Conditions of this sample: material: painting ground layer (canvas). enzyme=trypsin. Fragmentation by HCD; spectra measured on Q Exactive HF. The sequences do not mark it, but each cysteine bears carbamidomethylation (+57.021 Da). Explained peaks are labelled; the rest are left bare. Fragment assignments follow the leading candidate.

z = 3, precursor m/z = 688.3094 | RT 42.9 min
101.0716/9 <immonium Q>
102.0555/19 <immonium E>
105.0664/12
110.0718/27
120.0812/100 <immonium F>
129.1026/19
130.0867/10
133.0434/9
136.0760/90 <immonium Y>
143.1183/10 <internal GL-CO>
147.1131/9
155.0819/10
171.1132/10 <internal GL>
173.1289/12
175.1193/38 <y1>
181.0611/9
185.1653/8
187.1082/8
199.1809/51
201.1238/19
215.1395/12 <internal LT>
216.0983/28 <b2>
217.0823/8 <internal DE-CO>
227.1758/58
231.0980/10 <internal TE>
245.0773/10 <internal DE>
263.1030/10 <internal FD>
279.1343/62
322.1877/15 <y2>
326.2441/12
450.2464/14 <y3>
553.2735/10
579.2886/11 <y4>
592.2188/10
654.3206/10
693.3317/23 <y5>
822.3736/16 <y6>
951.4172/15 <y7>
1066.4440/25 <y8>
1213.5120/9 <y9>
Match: SQAGLTEYFDEENEQFR
Match confidence: very strong, 99%
Runners-up: none
PTMs: none
Matched intensity: 57%
Backbone bonds with an ion: 10 of 16
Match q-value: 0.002